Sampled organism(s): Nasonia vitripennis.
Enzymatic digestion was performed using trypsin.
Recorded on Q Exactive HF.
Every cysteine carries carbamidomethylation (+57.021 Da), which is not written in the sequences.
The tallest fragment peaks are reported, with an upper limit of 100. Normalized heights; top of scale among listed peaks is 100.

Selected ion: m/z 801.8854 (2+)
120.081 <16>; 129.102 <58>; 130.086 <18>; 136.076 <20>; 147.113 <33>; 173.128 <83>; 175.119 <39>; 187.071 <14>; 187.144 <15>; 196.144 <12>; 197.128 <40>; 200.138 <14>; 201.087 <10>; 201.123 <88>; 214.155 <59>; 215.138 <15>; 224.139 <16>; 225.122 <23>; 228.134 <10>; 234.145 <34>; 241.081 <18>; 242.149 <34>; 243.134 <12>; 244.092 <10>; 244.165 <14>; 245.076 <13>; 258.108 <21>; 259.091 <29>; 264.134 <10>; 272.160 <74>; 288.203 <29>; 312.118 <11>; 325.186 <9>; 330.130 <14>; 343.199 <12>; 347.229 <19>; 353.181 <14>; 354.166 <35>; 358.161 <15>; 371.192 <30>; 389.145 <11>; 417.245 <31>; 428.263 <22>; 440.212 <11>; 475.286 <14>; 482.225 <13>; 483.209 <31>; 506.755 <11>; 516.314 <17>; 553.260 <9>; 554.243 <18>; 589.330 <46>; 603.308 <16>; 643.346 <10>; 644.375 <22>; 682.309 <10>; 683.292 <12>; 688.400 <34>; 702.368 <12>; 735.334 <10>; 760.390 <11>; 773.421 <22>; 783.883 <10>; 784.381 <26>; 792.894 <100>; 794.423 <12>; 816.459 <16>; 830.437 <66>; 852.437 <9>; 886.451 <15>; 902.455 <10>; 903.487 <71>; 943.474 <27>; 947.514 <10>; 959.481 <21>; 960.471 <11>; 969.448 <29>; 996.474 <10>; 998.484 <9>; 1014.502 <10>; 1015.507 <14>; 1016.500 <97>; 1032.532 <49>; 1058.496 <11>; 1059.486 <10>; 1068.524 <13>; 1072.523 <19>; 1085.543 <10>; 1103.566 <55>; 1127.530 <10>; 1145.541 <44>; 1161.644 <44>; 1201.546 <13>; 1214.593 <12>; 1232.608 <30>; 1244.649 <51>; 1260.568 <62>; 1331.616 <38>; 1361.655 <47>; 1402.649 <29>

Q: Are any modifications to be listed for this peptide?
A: No, none to report.

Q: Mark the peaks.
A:
| m/z | ion |
|---|---|
| 175.119 | y1 +R |
| 288.203 | y2 +L |
| 417.245 | y3 +E |
| 516.314 | y4 +V |
| 644.375 | y5 +Q |
| 773.421 | y6 +E |
| 830.437 | y7 +G |
| 959.481 | y8 +E |
| 1016.500 | y9 +G |
| 1145.541 | y10 +E |
| 1260.568 | y11 +D |
| 1331.616 | y12 +A |
| 1402.649 | y13 +A |
| 201.123 | b2 +SL |
| 272.160 | b3 +A |
| 343.199 | b4 +A |
| 998.484 | y9-H2O |
| 1127.530 | y10-H2O |
| 325.186 | b4-H2O |
| 440.212 | b5-H2O |
| 173.128 | a2 |
| 244.165 | a3 |
| 244.092 | GEG internal |
| 258.108 | AAD internal |

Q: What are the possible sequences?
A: SLAADEGEGEQVELR - firm
Probable second peptide in the scan: QLEEAESQVNQLSK (2+), giving y1 147.113, y2 234.145, b2 242.149, y3 347.229, b3 371.192, y4 475.286, y5 589.330, y6 688.400, y7 816.459, y8 903.487, y9 1032.532, y10 1103.566, y11 1232.608, y12 1361.655